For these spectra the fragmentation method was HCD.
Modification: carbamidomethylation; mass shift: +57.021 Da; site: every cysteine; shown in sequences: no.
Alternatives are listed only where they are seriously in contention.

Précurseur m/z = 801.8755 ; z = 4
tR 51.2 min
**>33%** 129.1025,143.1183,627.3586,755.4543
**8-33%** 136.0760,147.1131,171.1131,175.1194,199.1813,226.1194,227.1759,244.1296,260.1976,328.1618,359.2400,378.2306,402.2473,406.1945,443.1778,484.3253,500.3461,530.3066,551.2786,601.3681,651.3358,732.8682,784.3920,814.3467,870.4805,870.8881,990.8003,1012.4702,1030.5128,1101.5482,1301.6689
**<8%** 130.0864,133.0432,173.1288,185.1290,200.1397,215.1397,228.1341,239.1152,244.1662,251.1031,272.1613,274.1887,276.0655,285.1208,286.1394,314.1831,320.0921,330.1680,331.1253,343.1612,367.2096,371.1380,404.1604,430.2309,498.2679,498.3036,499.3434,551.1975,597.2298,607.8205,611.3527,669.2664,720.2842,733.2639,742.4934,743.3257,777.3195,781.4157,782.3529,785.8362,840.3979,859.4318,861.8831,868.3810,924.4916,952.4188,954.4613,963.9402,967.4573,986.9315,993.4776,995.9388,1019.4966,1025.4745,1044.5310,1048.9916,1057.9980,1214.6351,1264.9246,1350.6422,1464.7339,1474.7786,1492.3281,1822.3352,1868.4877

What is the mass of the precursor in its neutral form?
A neutral mass of 3203.473 Da follows from (m/z − 1.00728) × 4.

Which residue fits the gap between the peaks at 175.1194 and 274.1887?
With a residue mass of 99.0684, valine (V) matches the gap of 99.0693.

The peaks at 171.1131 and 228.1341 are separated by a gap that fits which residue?
The gap comes to 57.0210. The residue that fits is glycine (G), residue mass 57.0215.

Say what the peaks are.
y1 175.1194; y2 274.1887; y3 402.2473; y4 530.3066; y5 627.3586; y5^2 314.1831; y6 755.4543; y6^2 378.2306; y7 870.4805; y8 1030.5128; y9 1101.5482; y9^2 551.2786; y10 1214.6351; y10^2 607.8205; y11 1301.6689; y11^2 651.3358; y12 1464.7339; y12^2 732.8682; y16^2 954.4613; b2 171.1131; b3 228.1341; b4 343.1612; b14^2 814.3467; b15^2 870.8881; b16^2 952.4188; b17^2 995.9388; b8-H2O^2 443.1778; b15-H2O^2 861.8831; b17-H2O^2 986.9315; a2 143.1183; a3 200.1397; int(IA) 185.1290; int(PQ) 226.1194; int(DK) 244.1296; int(YS) 251.1031; int(SIA) 272.1613; int(CD) 276.0655; int(IGD) 286.1394; int(GDM[Oxidation]) 320.0921; int(SEN) 331.1253; int(CDK) 404.1604; imm C(cam) 133.0432; imm Y 136.0760

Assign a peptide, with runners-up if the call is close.
- GIGDM[Oxidation]FHEKHESENLYSIACDKPQQVR	99%

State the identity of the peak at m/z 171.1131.
m/z 171.1131 corresponds to b2, i.e. the first 2 residues (GI), charge 1+.

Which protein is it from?
Collagen alpha-2(VI) chain (COL6A2, P12110), residues 758 to 784.

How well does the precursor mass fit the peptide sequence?
The error is -1.1 ppm, given a calculated m/z of 801.8764.

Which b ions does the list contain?
b2, b3, b4, b14, b15, b16 and b17.